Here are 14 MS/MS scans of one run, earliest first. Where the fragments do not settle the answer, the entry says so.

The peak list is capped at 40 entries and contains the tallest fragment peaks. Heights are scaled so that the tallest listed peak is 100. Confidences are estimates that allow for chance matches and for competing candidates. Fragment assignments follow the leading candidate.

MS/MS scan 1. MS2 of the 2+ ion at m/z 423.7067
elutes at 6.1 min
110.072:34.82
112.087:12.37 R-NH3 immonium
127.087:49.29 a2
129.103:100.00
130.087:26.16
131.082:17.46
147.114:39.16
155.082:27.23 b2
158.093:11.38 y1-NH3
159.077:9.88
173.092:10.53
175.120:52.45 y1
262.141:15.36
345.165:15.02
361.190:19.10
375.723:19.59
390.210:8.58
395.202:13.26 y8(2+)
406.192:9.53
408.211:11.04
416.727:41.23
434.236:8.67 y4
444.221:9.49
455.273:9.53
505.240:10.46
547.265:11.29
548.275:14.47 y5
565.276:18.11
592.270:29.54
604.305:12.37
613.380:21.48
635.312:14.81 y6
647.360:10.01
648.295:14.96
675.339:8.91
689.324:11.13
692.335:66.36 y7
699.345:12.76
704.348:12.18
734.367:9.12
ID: GPGSNTTGR (favoured, 80%); alternatively GPGSNTSAR (outside chance, 10%)
The evidence is split between these peptides.

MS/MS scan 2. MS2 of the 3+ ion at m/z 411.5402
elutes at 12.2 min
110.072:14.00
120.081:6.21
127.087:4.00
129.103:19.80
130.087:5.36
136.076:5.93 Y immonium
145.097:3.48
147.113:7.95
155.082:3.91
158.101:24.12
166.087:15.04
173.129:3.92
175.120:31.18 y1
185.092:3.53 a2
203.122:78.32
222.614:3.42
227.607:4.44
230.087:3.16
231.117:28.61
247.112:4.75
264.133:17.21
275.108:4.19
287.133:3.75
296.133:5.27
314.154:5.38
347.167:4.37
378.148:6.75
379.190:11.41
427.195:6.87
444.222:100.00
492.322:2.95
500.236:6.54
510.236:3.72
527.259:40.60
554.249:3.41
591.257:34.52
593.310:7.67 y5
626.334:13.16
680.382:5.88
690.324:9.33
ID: DPGPSGKPYSAR via the M+1 peak (outside chance, 35%)

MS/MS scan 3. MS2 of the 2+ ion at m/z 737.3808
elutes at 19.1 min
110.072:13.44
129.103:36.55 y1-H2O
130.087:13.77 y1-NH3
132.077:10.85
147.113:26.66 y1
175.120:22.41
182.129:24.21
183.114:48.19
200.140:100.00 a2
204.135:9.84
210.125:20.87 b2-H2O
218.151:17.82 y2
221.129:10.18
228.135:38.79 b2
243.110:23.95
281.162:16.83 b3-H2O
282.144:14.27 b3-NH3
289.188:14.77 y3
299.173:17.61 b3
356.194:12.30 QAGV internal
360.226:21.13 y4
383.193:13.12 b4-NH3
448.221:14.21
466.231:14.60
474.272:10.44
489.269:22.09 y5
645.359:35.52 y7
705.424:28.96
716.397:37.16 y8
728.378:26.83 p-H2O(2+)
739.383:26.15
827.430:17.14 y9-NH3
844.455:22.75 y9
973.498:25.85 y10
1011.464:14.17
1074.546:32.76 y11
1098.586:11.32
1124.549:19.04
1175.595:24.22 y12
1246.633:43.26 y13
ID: QVATTEQAGVEAAAK (secure, 99%)
Calculated monoisotopic mass: 1472.7471 Da

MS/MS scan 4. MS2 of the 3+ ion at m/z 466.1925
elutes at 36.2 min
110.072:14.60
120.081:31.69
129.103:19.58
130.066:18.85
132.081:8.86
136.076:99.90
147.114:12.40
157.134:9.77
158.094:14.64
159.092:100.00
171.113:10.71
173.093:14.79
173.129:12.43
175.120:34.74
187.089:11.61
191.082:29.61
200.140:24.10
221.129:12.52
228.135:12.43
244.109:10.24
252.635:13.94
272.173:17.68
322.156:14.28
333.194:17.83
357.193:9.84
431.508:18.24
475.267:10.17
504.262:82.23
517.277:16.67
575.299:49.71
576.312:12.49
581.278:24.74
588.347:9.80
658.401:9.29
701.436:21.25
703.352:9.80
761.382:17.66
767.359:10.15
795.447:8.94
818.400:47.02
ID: unknown

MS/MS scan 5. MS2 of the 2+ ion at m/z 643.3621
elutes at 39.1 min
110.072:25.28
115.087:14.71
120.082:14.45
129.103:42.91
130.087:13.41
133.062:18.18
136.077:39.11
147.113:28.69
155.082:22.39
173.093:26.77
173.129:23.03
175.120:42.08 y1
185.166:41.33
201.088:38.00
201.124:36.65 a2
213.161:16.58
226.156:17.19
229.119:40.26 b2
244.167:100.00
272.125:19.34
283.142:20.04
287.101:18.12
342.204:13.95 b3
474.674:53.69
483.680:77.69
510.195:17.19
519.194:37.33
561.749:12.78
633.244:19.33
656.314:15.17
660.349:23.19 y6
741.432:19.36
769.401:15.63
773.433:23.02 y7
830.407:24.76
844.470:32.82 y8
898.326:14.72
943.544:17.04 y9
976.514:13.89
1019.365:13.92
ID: EVIVALANSNVR via the M+1 peak (probable, 85%); alternatively NARKGPSSSRPK via the M+1 peak (outside chance, 10%)
The evidence is split between these peptides.
Calculated monoisotopic mass: 1283.7197 Da

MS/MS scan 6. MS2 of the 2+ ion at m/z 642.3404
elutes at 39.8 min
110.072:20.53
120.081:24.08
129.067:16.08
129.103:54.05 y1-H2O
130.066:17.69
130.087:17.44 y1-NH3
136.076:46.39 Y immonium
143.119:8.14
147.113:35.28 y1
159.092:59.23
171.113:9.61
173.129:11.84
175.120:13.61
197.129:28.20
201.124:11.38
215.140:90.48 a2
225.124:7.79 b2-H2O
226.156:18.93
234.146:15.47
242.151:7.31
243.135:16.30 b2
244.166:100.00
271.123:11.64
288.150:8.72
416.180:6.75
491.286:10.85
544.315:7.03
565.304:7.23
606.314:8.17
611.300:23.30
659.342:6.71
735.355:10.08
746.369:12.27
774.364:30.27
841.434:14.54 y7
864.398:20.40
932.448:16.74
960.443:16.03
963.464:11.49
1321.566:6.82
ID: EITVTTDYTIK (favoured, 65%)

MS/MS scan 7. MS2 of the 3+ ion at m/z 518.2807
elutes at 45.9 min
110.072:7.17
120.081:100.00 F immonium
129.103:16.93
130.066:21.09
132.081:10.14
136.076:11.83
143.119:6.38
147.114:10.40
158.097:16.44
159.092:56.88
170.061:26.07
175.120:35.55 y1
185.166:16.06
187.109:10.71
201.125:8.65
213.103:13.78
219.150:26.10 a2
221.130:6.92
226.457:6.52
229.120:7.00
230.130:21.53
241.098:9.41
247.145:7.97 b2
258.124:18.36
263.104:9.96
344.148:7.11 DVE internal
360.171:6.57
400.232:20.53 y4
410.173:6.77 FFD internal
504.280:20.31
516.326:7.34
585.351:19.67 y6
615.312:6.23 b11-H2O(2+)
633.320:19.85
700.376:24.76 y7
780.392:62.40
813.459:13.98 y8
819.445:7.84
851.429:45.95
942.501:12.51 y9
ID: VFFDVEIDGKPAGR via the M+3 peak (probable, 90%)
Calculated monoisotopic mass: 1548.7936 Da

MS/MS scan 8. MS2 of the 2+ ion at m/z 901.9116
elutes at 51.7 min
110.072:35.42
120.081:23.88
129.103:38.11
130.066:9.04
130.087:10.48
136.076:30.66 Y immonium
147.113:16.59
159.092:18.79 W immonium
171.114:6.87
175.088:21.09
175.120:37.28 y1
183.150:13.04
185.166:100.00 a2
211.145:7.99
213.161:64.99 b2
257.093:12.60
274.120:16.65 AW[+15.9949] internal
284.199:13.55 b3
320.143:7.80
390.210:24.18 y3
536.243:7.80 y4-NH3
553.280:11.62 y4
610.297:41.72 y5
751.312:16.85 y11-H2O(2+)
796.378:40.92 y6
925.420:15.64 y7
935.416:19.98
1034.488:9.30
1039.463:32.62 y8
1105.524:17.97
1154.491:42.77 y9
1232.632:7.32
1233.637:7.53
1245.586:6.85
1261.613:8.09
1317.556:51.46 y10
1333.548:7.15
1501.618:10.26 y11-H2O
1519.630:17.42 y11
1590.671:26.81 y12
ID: VIAW[+15.9949]YDNEWGYSQR (favoured, 75%)

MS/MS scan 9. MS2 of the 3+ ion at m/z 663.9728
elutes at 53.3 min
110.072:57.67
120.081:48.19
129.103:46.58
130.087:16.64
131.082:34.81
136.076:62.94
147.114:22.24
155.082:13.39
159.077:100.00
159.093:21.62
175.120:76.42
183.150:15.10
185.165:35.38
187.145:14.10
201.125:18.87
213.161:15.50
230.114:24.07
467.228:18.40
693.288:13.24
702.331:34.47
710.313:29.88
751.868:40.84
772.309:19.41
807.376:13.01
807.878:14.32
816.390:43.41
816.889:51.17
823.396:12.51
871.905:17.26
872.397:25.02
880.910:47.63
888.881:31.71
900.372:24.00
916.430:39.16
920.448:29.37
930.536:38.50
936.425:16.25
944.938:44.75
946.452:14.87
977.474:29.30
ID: unidentified

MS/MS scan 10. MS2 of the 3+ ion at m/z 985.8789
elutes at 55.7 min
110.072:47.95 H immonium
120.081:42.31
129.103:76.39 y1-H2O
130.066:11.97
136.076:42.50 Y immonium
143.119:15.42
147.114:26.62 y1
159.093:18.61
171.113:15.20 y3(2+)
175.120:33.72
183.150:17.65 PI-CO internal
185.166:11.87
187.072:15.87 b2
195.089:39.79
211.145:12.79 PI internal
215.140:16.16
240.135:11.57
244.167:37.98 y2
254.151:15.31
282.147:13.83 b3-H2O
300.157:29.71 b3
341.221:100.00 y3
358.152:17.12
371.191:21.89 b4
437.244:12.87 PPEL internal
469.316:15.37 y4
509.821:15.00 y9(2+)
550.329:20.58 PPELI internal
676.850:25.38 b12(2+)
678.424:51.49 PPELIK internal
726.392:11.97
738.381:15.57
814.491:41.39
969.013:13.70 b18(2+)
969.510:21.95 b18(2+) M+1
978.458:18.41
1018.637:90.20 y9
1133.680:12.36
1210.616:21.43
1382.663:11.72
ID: EGIAVEKPIYN[+0.9840]HVSGLLDPPELIKPPK via the M+1 peak (probable, 90%)
Calculated monoisotopic mass: 2953.6165 Da

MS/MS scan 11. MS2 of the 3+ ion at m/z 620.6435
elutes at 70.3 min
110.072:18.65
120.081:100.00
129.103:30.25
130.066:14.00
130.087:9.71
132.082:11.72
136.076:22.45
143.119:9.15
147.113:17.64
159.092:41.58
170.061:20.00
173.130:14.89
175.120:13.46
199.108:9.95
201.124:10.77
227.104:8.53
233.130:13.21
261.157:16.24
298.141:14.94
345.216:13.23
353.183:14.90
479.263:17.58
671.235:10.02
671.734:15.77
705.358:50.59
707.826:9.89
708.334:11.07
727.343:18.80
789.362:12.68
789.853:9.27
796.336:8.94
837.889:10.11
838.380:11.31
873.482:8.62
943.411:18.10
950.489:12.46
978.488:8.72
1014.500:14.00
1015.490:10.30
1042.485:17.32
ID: no confident match

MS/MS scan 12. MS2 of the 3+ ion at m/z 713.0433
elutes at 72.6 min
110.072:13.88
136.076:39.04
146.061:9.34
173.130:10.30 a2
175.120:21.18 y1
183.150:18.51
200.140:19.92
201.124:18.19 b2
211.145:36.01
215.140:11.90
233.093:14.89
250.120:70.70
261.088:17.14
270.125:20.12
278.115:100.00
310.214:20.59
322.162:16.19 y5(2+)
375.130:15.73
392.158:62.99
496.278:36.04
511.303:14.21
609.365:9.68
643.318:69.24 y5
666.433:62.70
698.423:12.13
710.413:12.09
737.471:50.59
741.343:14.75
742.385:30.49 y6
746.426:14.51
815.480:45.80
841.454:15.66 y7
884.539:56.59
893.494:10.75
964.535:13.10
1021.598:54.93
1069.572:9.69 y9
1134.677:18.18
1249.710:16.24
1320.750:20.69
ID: SLIEPDGGSLVDLVVPENQR (probable, 90%)
Calculated monoisotopic mass: 2136.1063 Da

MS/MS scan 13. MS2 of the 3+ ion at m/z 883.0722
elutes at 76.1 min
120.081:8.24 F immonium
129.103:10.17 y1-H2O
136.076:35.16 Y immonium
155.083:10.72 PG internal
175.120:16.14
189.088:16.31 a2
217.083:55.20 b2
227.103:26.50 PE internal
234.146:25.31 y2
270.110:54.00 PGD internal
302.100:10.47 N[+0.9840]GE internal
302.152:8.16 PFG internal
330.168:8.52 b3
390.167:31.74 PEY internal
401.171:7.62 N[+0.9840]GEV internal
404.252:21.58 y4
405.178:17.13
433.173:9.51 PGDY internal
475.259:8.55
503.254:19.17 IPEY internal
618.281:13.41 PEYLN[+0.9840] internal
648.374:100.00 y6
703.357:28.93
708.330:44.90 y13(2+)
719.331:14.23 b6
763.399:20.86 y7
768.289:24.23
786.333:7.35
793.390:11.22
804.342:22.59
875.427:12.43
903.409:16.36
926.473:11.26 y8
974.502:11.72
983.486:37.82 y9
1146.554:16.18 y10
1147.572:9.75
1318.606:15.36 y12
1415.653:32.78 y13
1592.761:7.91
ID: SEIPEYLN[+0.9840]GEVPGDYGYDPFGLSK (probable, 90%)
Calculated monoisotopic mass: 2646.2013 Da

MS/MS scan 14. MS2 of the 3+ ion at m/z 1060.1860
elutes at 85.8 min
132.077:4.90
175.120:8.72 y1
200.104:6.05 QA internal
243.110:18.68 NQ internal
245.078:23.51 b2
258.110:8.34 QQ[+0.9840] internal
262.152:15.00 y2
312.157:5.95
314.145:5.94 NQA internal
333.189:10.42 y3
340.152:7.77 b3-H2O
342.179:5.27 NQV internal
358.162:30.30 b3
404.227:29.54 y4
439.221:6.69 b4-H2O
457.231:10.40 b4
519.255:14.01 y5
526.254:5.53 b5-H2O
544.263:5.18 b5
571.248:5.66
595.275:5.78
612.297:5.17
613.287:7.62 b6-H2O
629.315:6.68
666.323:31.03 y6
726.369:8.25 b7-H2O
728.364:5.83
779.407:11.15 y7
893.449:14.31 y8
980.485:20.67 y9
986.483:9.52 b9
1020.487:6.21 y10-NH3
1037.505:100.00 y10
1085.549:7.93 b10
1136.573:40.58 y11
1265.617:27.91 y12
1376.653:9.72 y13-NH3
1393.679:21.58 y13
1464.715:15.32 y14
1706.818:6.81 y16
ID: EDIVSSLNQVESAVNQAQQ[+0.9840]VGSNIFDAASR via the M+1 peak (probable, 85%)
Calculated monoisotopic mass: 3176.5222 Da

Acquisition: Cleaved with trypsin. Tandem mass spectra were obtained by HCD.